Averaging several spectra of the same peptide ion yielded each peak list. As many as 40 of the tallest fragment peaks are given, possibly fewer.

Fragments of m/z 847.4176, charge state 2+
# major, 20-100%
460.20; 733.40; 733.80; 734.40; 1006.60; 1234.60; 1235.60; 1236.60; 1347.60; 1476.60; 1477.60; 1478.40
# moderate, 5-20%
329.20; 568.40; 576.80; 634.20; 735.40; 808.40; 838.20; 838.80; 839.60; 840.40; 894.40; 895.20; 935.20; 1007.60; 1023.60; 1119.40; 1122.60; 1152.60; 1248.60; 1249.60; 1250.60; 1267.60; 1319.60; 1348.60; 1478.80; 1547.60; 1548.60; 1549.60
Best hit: IDVVDEERYDIEAK, 0.99
Mods: none
Calculated monoisotopic mass: 1692.8206 Da
Order taken from the database: I1-D2, R8-Y9
Peak labels: 329.20 -> y3-H2O | 460.20 -> y4 | 576.80 -> y9²⁺ | 634.20 -> y10²⁺ | 733.40 -> y12²⁺ | 838.20 -> precursor-H2O²⁺ | 894.40 -> y7 | 1023.60 -> y8 | 1119.40 -> b9 | 1152.60 -> y9 | 1234.60 -> b10 | 1235.60 -> b10 isotope | 1267.60 -> y10 | 1319.60 -> a11 | 1347.60 -> b11 | 1348.60 -> b11 isotope | 1476.60 -> b12 | 1477.60 -> b12 isotope | 1547.60 -> b13 | 1548.60 -> b13 isotope

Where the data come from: Sample species: Danio rerio. Fragmented by CID. MS2 resolution: low (0.5 m/z tolerance).